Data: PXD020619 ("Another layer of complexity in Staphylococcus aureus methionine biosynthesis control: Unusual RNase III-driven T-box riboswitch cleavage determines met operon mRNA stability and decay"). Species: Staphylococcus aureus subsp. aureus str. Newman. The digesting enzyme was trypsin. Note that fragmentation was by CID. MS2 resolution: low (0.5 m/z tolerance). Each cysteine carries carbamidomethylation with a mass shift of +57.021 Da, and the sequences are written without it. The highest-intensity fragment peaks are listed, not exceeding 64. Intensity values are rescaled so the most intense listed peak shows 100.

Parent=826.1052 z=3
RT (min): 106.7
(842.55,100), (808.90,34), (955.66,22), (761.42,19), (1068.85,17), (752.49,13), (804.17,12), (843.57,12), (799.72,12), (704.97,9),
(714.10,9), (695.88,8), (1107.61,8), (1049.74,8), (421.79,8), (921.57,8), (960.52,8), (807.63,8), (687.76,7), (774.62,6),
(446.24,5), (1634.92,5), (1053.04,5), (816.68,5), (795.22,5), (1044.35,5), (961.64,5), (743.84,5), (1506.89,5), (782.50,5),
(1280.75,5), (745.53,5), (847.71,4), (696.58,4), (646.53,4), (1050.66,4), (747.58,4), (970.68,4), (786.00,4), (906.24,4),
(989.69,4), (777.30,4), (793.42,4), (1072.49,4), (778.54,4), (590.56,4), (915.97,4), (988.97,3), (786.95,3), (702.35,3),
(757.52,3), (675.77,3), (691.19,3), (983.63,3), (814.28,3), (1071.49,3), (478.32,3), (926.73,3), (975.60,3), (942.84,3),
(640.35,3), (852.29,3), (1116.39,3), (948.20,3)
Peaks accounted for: 646.53 -> y6 | 745.53 -> y7 | 842.55 -> y8 | 421.79 -> y8++ | 955.66 -> y9 | 478.32 -> y9++ | 1068.85 -> y10 | 774.62 -> b7 | 921.57 -> b8 | 1107.61 -> b10 | 640.35 -> b12++ | 704.97 -> b13++ | 761.42 -> b14++ | 1634.92 -> b15 | 915.97 -> b17++ | 757.52 -> b7-NH3 | 960.52 -> b9-H2O | 695.88 -> b13-H2O++ | 752.49 -> b14-H2O++ | 808.90 -> b15-H2O++ | 843.57 -> y8 13C
Best candidate: KIGM[+15.9949]TQVFGEN[+0.9840]GELIPVTVVEAK, probability 95%
Monoisotopic mass: 2475.2931 Da | Intensity explained: 60% | Bond coverage: 9 of 22 | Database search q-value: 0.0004 | Measured neutral mass: 2475.294 Da | Order taken from the database: K1-V7, G9-E10, N11-G12, T18-K23